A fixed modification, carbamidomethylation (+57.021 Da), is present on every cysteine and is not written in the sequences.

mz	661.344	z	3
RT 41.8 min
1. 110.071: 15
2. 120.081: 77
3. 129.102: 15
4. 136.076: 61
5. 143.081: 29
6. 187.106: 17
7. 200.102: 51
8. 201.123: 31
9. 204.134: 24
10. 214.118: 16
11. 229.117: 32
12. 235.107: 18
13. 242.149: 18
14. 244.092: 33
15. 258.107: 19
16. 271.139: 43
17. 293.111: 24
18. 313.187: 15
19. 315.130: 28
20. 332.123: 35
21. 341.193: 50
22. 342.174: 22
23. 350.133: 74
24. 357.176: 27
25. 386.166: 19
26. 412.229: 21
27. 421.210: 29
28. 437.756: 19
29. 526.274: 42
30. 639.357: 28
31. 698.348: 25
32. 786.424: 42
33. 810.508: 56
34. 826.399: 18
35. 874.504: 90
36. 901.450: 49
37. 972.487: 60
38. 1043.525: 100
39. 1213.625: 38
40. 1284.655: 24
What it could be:
- IDQAAAQAGIAADFINAHGK	99%
Elemental formula: C86H136N26O28
Calculated mass: 1981.0017 Da
Bond coverage: 14 of 19
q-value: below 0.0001
Neutral mass: 1981.010 Da
Order taken from the database: I1-D2, A4-Q7, G19-K20
Peak annotations:
- y10+, 1043.53
- imm. F, 120.08
- y9+, 972.49
- QA internal, 200.10
- y3+, 341.19
- y8+, 901.45
- QAA internal, 271.14
- y7+, 786.42
- y5+, 526.27
- y12+, 1213.63
- DQ internal, 244.09
- b2+, 229.12
- a2+, 201.12
- AA internal, 143.08
- y6+, 639.36
- DQA internal, 315.13
- b3+, 357.18
- b7+, 698.35
- y13+, 1284.66
- y2+, 204.13
- QAAA internal, 342.17
- y4+, 412.23
- DQAA internal, 386.17
- AAD internal, 258.11
- b9+, 826.40
- AGI internal, 242.15
- y2-NH3+, 187.11
- AAA internal, 214.12
- y1-H2O+, 129.10
- imm. H, 110.07
- AGIA internal, 313.19

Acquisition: For digestion, trypsin was used. The mass spectrometer used was Q Exactive, with HCD as the fragmentation method.